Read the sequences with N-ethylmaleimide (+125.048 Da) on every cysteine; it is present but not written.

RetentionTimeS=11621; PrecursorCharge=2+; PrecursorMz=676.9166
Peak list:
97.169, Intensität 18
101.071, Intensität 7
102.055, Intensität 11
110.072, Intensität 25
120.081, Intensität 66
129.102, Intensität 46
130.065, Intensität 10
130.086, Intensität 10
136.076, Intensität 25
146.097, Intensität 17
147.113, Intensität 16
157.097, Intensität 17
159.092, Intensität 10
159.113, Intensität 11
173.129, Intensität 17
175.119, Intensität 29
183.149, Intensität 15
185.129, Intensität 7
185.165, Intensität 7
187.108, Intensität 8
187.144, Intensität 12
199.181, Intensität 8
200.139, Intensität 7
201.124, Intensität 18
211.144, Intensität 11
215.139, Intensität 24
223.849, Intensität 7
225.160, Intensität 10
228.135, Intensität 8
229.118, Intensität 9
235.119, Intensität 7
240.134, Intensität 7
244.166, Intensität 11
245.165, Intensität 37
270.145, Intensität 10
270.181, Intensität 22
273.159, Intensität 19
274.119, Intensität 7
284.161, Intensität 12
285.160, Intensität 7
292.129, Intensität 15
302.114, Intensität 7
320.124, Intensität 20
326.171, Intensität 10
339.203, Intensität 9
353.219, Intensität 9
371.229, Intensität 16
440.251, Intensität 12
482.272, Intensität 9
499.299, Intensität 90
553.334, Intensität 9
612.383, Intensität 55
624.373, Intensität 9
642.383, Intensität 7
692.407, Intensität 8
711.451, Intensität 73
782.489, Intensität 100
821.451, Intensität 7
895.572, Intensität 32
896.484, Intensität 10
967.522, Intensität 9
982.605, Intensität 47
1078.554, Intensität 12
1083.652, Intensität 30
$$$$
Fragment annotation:
* 129.102 = a2
* 157.097 = b2
* 173.129 = internal SL-CO
* 175.119 = y1
* 183.149 = internal LP-CO
* 185.129 = internal LA
* 187.144 = internal LT-CO
* 200.139 = internal LN-CO
* 201.124 = internal SL
* 211.144 = internal LP
* 215.139 = internal LT
* 228.135 = internal LN
* 270.181 = b3
* 353.219 = b4-H2O
* 371.229 = b4
* 440.251 = b5-H2O
* 482.272 = y4-NH3
* 499.299 = y4
* 553.334 = b6-H2O
* 612.383 = y5
* 624.373 = b7-H2O
* 642.383 = b7
* 711.451 = y6
* 782.489 = y7
* 895.572 = y8
* 982.605 = y9
* 1083.652 = y10
ID: GVLTSLAVLPLNR (prob. 99%)
PTMs: none
Molecular formula: C61H109N17O17
Calculated mass: 1351.8187 Da
Share of listed intensity explained: 60%
Bond coverage: 9 of 12
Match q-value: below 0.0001
Observed mass: 1351.819 Da
Order not shown by the fragments: G1-V2, P10-N12

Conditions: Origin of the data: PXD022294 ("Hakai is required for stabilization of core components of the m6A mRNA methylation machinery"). Biological source: Drosophila melanogaster. Proteolysis: trypsin. Measured on Q Exactive Plus (HCD).